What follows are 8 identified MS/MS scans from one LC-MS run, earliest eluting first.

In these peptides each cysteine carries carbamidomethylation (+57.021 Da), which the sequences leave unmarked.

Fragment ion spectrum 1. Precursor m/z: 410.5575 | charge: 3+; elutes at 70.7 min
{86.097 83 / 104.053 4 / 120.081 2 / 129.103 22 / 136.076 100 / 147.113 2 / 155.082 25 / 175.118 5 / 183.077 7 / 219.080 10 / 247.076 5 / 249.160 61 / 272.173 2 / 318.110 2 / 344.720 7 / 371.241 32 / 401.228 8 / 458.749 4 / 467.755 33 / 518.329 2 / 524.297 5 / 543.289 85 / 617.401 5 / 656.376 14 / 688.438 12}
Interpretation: [-17.0265]-QALDMAVDKKK
Confidence in the match: high
Other contenders: nothing close
Elemental formula: C53H92N14O17S | Intensity explained: 40% | Observed mass: 1228.651 Da
Explained peaks:
{86.097 83 [Imm-L/I] / 104.053 4 [Imm-M] / 120.081 2 [?] / 129.103 22 [y1-H2O] / 136.076 100 [?] / 147.113 2 [y1] / 155.082 25 [a2] / 175.118 5 [?] / 183.077 7 [b2] / 219.080 10 [?] / 247.076 5 [?] / 249.160 61 [?] / 272.173 2 [?] / 318.110 2 [int. DMA] / 344.720 7 [y6^2+] / 371.241 32 [?] / 401.228 8 [?] / 458.749 4 [y8-H2O^2+] / 467.755 33 [y8^2+] / 518.329 2 [y4] / 524.297 5 [y9^2+] / 543.289 85 [?] / 617.401 5 [y5] / 656.376 14 [?] / 688.438 12 [y6]}

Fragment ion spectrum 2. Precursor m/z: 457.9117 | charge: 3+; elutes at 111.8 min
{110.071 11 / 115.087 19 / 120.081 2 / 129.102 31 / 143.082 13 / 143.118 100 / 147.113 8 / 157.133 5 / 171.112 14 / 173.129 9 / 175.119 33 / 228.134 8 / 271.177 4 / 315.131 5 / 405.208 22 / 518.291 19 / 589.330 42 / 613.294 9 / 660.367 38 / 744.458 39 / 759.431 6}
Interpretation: AAGVGEQVAAITER
Confidence in the match: high
Other contenders: nothing close
Elemental formula: C57H98N18O21 | Intensity explained: 75% | Observed mass: 1370.713 Da
Explained peaks:
{110.071 11 [?] / 115.087 19 [a2] / 120.081 2 [?] / 129.102 31 [?] / 143.082 13 [b2] / 143.118 100 [int. VA-CO] / 147.113 8 [?] / 157.133 5 [?] / 171.112 14 [int. VA] / 173.129 9 [?] / 175.119 33 [y1] / 228.134 8 [int. QV] / 271.177 4 [?] / 315.131 5 [int. GEQ] / 405.208 22 [y3] / 518.291 19 [y4] / 589.330 42 [y5] / 613.294 9 [b7] / 660.367 38 [y6] / 744.458 39 [?] / 759.431 6 [y7]}

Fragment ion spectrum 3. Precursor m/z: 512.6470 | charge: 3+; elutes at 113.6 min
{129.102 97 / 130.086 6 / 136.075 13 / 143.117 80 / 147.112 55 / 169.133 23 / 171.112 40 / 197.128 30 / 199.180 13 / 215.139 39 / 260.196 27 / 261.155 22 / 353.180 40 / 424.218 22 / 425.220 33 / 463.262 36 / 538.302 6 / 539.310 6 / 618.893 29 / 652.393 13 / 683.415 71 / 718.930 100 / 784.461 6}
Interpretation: VAEVRPQVNGIILK
Confidence in the match: fairly high
Other contenders: nothing close
Elemental formula: C69H122N20O19 | Intensity explained: 63% | Observed mass: 1534.919 Da
Explained peaks:
{129.102 97 [y1-H2O] / 130.086 6 [y1-NH3] / 136.075 13 [?] / 143.117 80 [a2] / 147.112 55 [y1] / 169.133 23 [?] / 171.112 40 [b2] / 197.128 30 [?] / 199.180 13 [?] / 215.139 39 [?] / 260.196 27 [y2] / 261.155 22 [?] / 353.180 40 [?] / 424.218 22 [?] / 425.220 33 [?] / 463.262 36 [?] / 538.302 6 [b5-NH3] / 539.310 6 [?] / 618.893 29 [y11^2+] / 652.393 13 [?] / 683.415 71 [y12^2+] / 718.930 100 [y13^2+] / 784.461 6 [?]}

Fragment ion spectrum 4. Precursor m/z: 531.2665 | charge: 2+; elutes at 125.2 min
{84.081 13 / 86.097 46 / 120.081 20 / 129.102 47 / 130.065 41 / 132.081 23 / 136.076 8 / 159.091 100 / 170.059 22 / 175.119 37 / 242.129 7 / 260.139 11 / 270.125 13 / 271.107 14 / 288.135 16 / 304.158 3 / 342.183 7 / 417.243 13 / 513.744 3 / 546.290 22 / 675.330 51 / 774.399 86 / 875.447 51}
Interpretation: WTVEEIER
Confidence in the match: high
Other contenders: nothing close
Elemental formula: C47H72N12O16 | Intensity explained: 69% | Observed mass: 1060.518 Da
Explained peaks:
{84.081 13 [?] / 86.097 46 [Imm-L/I] / 120.081 20 [?] / 129.102 47 [?] / 130.065 41 [?] / 132.081 23 [?] / 136.076 8 [?] / 159.091 100 [Imm-W] / 170.059 22 [?] / 175.119 37 [y1] / 242.129 7 [?] / 260.139 11 [a2] / 270.125 13 [b2-H2O] / 271.107 14 [?] / 288.135 16 [b2] / 304.158 3 [y2] / 342.183 7 [?] / 417.243 13 [y3] / 513.744 3 [?] / 546.290 22 [y4] / 675.330 51 [y5] / 774.399 86 [y6] / 875.447 51 [y7]}

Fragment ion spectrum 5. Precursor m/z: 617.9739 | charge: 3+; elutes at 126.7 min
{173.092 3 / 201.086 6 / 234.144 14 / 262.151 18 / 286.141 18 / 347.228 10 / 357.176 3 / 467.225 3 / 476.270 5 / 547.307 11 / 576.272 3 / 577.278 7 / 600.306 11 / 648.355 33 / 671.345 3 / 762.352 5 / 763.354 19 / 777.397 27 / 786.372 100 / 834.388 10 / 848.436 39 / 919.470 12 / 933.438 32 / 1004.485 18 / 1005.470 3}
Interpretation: SRIQDADFAAETAELSK
Confidence in the match: high
Other contenders: nothing close
Elemental formula: C78H126N22O30 | Intensity explained: 80% | Observed mass: 1850.900 Da
Explained peaks:
{173.092 3 [int. TA] / 201.086 6 [int. AE] / 234.144 14 [y2] / 262.151 18 [?] / 286.141 18 [?] / 347.228 10 [y3] / 357.176 3 [int. IQD] / 467.225 3 [b8^2+] / 476.270 5 [y4] / 547.307 11 [y5] / 576.272 3 [?] / 577.278 7 [?] / 600.306 11 [b5] / 648.355 33 [y6] / 671.345 3 [b6] / 762.352 5 [?] / 763.354 19 [?] / 777.397 27 [y7] / 786.372 100 [b7] / 834.388 10 [?] / 848.436 39 [y8] / 919.470 12 [y9] / 933.438 32 [b8] / 1004.485 18 [b9] / 1005.470 3 [?]}

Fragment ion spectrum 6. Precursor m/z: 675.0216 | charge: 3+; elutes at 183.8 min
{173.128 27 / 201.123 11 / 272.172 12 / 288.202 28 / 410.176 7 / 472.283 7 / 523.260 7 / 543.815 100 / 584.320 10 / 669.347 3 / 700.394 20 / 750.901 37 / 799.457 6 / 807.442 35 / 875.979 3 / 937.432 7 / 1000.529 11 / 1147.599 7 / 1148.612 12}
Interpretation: GNTHLALDDIRESIAELR
Confidence in the match: fairly high
Other contenders: nothing close
Elemental formula: C85H143N27O30 | Intensity explained: 78% | Observed mass: 2022.043 Da
Explained peaks:
{173.128 27 [int. SI-CO] / 201.123 11 [int. SI] / 272.172 12 [?] / 288.202 28 [y2] / 410.176 7 [b4] / 472.283 7 [?] / 523.260 7 [b5] / 543.815 100 [y9^2+] / 584.320 10 [y15^3+] / 669.347 3 [prec-NH3^3+] / 700.394 20 [?] / 750.901 37 [y13^2+] / 799.457 6 [?] / 807.442 35 [y14^2+] / 875.979 3 [y15^2+] / 937.432 7 [b9] / 1000.529 11 [?] / 1147.599 7 [?] / 1148.612 12 [?]}

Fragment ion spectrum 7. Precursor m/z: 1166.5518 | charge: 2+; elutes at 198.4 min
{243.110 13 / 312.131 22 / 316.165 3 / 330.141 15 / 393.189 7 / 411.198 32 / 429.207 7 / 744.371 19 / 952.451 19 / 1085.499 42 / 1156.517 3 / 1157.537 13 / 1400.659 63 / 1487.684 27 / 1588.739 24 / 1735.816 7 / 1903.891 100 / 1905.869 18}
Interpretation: QNSVPAFTSPFAPEDWSAGAPR
Confidence in the match: fairly high
Other contenders: nothing close
Elemental formula: C105H150N28O33 | Intensity explained: 94% | Observed mass: 2331.089 Da
Explained peaks:
{243.110 13 [b2] / 312.131 22 [b3-H2O] / 316.165 3 [int. PAF] / 330.141 15 [b3] / 393.189 7 [?] / 411.198 32 [b4-H2O] / 429.207 7 [b4] / 744.371 19 [b7] / 952.451 19 [y18^2+] / 1085.499 42 [y10] / 1156.517 3 [y11] / 1157.537 13 [prec-H2O^2+] / 1400.659 63 [y13] / 1487.684 27 [y14] / 1588.739 24 [b15] / 1735.816 7 [y16] / 1903.891 100 [y18] / 1905.869 18 [?]}

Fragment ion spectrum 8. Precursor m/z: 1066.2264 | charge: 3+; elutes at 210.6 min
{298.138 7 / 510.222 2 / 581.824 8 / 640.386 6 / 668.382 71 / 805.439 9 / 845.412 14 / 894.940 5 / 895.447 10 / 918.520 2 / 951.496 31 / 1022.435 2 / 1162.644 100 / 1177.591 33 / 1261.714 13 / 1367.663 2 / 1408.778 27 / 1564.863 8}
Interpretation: RGGQVGIPADPEPAESAGVFVPFLGTQALTSK
Confidence in the match: fairly high
Other contenders: nothing close
Elemental formula: C143H226N38O45 | Intensity explained: 98% | Observed mass: 3195.657 Da
Explained peaks:
{298.138 7 [int. EPA] / 510.222 2 [?] / 581.824 8 [y11^2+] / 640.386 6 [a7] / 668.382 71 [b7] / 805.439 9 [y8] / 845.412 14 [b18^2+] / 894.940 5 [b19^2+] / 895.447 10 [b19^2+ isotope] / 918.520 2 [y9] / 951.496 31 [b10] / 1022.435 2 [?] / 1162.644 100 [y11] / 1177.591 33 [b12] / 1261.714 13 [y12] / 1367.663 2 [?] / 1408.778 27 [y13] / 1564.863 8 [y15]}

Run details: The analysed material came from Pseudomonas putida KT2440. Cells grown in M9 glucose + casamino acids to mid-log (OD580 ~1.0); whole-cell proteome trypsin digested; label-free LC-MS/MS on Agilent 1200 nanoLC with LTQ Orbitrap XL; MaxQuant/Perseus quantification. Recorded for this sample: strain: PaW85 (KT2440 isogenic); material: whole cells; genotype: wild type; medium: M9 glucose + casamino acids; time: mid-log phase. Digestion enzyme: trypsin. Acquisition was done on LTQ Orbitrap XL.